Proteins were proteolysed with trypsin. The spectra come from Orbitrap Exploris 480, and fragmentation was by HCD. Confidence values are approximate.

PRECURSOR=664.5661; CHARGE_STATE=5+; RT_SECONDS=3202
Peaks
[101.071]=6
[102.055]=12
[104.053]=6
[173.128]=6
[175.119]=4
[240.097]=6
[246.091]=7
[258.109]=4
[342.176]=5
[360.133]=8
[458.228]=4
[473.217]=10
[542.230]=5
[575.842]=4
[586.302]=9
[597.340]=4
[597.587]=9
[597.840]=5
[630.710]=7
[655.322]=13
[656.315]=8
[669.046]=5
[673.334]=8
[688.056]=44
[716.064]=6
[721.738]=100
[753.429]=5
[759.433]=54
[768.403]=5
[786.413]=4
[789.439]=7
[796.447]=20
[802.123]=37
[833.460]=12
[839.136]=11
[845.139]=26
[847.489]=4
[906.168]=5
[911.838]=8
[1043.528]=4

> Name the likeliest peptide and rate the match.
  MNNLLSIEQLTGDEIRDLLALGHRLKAER, probability 99%

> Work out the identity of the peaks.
{"y19+++": 721.738, "y20+++": 759.433, "y18+++": 688.056, "y21+++": 802.123, "y22+++": 845.139, "b6-H2O": 655.322, "imm. E": 102.055, "b4": 473.217, "b5": 586.302, "b6": 673.334, "y24+++": 911.838, "b3": 360.133, "y16+++": 630.710, "b2": 246.091, "int EQ-H2O": 240.097, "imm. Q": 101.071, "imm. M": 104.053, "b7-H2O": 768.403, "y17+++": 669.046, "int NNL": 342.176, "int SIEQ": 458.228, "int EQ": 258.109, "b9": 1043.528, "y1": 175.119, "b7": 786.413, "y10++": 575.842}

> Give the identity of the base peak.
The peak at m/z 721.738 is assigned to y19+++, which represents the last 19 residues (TGDEIRDLLALGHRLKAER), charge 3+.

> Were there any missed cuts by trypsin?
3 (after R16, R24 and K26).

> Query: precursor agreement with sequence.
The theoretical value, m/z 664.5648, yields a relative error of +1.9 ppm.

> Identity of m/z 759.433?
Peak at m/z 759.433, assigned y20+++: the last 20 residues (LTGDEIRDLLALGHRLKAER), charge 3+.